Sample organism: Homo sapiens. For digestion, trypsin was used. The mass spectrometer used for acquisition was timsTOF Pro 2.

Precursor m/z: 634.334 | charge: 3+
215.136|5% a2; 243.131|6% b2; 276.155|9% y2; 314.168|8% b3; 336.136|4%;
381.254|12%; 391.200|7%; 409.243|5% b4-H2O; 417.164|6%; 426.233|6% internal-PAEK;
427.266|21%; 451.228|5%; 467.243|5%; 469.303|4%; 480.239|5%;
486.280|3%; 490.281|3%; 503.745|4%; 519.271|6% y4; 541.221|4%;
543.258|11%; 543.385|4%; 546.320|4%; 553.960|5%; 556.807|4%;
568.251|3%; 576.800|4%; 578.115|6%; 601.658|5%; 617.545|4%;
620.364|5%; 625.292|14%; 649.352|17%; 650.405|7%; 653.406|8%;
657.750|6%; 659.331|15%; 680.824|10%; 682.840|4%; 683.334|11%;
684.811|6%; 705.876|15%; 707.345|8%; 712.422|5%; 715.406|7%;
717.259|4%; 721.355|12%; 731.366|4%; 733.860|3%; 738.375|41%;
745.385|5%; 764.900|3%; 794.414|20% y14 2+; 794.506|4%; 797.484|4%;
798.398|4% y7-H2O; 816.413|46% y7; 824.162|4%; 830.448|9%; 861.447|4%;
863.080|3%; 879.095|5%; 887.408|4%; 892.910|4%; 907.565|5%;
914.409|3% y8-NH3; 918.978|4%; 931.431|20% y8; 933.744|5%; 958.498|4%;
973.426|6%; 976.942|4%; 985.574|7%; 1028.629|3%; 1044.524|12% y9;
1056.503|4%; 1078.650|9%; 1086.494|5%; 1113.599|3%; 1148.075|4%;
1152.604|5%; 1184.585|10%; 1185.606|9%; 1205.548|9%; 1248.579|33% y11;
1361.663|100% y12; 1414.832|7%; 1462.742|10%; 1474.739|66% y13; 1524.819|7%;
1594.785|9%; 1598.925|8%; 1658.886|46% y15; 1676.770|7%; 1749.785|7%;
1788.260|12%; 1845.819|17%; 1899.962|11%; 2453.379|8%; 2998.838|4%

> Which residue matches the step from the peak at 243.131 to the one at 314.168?
The interval measures 71.037 and matches alanine (A), residue mass 71.037.

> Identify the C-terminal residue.
Lysine, written K.

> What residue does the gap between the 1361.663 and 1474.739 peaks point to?
The gap equals 113.076 and corresponds to leucine or isoleucine (L/I), which has a residue mass of 113.084.

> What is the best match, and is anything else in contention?
ELAILLGM[+15.9949]LDPAEKDEK
Assignment confidence: 99%

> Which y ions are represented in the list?
y2, y4, y7, y8, y9, y11, y12, y13, y14 and y15.

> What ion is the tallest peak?
The annotation at m/z 1361.663 is y12, which stands for the last 12 residues (LGMLDPAEKDEK), charge 1+.